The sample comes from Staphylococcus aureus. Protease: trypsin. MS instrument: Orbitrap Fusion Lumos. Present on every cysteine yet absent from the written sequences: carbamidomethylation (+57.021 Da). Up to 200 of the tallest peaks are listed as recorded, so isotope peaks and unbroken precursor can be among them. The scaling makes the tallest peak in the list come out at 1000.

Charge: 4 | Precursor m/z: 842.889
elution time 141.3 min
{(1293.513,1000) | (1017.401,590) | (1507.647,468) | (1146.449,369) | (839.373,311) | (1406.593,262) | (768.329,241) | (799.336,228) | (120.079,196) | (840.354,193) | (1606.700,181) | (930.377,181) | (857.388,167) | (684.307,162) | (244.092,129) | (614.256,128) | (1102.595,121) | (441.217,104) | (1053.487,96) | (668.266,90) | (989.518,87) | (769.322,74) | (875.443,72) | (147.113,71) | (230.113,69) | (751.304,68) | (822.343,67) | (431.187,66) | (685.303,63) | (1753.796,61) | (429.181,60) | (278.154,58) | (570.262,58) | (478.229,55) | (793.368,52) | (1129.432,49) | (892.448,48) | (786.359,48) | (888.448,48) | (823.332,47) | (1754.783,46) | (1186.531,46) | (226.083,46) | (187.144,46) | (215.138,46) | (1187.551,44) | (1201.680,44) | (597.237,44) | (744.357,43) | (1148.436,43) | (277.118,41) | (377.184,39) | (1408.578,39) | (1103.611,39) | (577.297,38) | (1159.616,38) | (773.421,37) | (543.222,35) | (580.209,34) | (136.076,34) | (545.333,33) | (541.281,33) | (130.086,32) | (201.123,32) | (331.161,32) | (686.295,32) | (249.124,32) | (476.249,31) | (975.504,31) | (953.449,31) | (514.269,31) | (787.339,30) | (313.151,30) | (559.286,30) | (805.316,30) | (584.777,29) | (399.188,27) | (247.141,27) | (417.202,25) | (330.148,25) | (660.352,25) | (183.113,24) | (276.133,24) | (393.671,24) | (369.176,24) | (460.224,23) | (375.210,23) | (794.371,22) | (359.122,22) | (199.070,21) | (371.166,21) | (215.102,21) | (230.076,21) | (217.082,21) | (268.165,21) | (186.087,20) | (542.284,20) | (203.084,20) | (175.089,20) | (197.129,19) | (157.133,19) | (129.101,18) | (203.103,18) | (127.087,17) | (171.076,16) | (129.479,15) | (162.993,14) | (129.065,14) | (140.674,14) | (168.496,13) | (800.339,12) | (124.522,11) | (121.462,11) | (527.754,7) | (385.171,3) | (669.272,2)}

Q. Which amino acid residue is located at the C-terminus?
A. Lysine, i.e. K.

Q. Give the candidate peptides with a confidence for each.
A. NENANAATALTDVTTQFVTIFESMDNEYMK
Confidence: 0.99

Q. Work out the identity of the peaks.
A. 120.079 -> F immonium, 129.101 -> y1-H2O, 130.086 -> y1-NH3, 136.076 -> Y immonium, 147.113 -> y1, 183.113 -> VT-H2O internal, 186.087 -> NA internal, 187.144 -> LT-CO internal, 197.129 -> LT-H2O internal, 199.070 -> TD-H2O internal, 201.123 -> VT internal, 203.103 -> TT internal, 215.102 -> DV internal, 215.138 -> LT internal, 217.082 -> TD internal, 226.083 -> b2-H2O, 230.076 -> DN internal, 230.113 -> TQ internal, 244.092 -> b2, 276.133 -> QF internal, 277.118 -> y4-NH3^2, 278.154 -> y2, 313.151 -> TTQ-H2O internal, 330.148 -> a3, 331.161 -> TTQ internal, 359.122 -> DNE internal, 371.166 -> NANA internal, 377.184 -> TQF internal, 417.202 -> TDVT internal, 429.181 -> b4, 441.217 -> y3, 476.249 -> TQFV internal, 478.229 -> TTQF internal, 543.222 -> b5, 570.262 -> y4, 597.237 -> b6-NH3, 614.256 -> b6, 668.266 -> b7-NH3, 669.272 -> b7-NH3+i, 684.307 -> y5, 768.329 -> b8-H2O, 769.322 -> b8-NH3, 799.336 -> y6, 800.339 -> y6+i, 839.373 -> b9-H2O, 840.354 -> b9-NH3, 857.388 -> b9, 930.377 -> y7, 953.449 -> b10-NH3, 1017.401 -> y8, 1053.487 -> b11-H2O, 1129.432 -> y9-NH3, 1146.449 -> y9, 1186.531 -> b12, 1293.513 -> y10, 1406.593 -> y11, 1507.647 -> y12, 1606.700 -> y13, 1753.796 -> y14
Looks chimeric with: AMLEDLAILTGAQVITDDLGLDLK [z=3] - 203.084 -> b2, 545.333 -> y5, 744.357 -> b7, 989.518 -> y9, 1102.595 -> y10